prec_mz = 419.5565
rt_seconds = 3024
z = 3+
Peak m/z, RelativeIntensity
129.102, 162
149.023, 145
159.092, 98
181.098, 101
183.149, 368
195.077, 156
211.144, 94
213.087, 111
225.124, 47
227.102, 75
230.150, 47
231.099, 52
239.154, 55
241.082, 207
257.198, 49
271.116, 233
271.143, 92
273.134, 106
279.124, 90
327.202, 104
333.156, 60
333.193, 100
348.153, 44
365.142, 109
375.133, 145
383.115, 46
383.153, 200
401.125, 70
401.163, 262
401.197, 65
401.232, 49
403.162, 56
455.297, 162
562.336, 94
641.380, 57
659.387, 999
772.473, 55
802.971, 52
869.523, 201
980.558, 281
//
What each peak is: {"immonium W": 159.092, "a2": 231.099, "b2-18": 241.082, "internal-PTK": 327.202, "y2": 333.193, "internal-PTKK": 455.297, "y4": 562.336, "y5-18": 641.380, "y5": 659.387, "y6": 772.473, "y7": 869.523, "y8-18": 980.558}
Assignment: EEEPLPTKKW, near certain
Modifications: none; Molecular formula: C58H89N13O18; Explained intensity: 44%; Cleavages seen: 5 of 9; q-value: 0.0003; Source protein: Anthrax toxin receptor 2 (ANTXR2, P58335); Position in protein: 364-373; Protein's organism: Homo sapiens

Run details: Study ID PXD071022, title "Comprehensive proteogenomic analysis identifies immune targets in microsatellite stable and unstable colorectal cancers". Origin (species): Homo sapiens. Sample details: material: primary tumor tissue (sigmoid colon); clinical group: colon adenocarcinoma; extract: HLA class I peptides (W6/32 immunoprecipitation). The samples were not digested with a protease. Analysis was carried out on Orbitrap Ascend.